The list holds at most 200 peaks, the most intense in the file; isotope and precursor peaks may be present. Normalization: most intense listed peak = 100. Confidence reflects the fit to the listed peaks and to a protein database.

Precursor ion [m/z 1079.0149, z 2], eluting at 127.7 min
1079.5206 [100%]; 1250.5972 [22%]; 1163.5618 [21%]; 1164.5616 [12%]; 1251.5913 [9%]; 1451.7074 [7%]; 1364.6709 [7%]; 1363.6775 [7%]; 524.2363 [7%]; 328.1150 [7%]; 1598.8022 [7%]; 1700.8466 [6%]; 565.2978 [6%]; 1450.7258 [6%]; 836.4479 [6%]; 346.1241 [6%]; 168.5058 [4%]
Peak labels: y5 = 565.30 | y8 = 836.45 | y11 = 1163.56 | y12 = 1250.60 | y13 = 1363.68 | y14 = 1450.73 | b3 = 346.12 | b3-H2O = 328.12 | y11 M+1 = 1164.56 | y12 M+1 = 1251.59 | y13 M+1 = 1364.67
Proposed sequence: ESELTFSLSPDDLGTSSIMK
Est. probability: 0.90
PTMs: none | Monoisotopic mass: 2156.0195 Da | Mass error: -2.0 ppm | Matched intensity: 46% | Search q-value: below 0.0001 | Organism: Homo sapiens

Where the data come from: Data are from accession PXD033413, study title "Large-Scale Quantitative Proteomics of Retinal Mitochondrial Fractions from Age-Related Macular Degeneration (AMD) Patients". Organism: Homo sapiens. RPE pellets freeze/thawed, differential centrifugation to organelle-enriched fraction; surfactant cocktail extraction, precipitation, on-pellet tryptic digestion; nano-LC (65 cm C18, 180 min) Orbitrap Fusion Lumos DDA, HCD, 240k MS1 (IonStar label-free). The peptides come from proteins digested with trypsin. What were the spectra measured on? Orbitrap Fusion Lumos.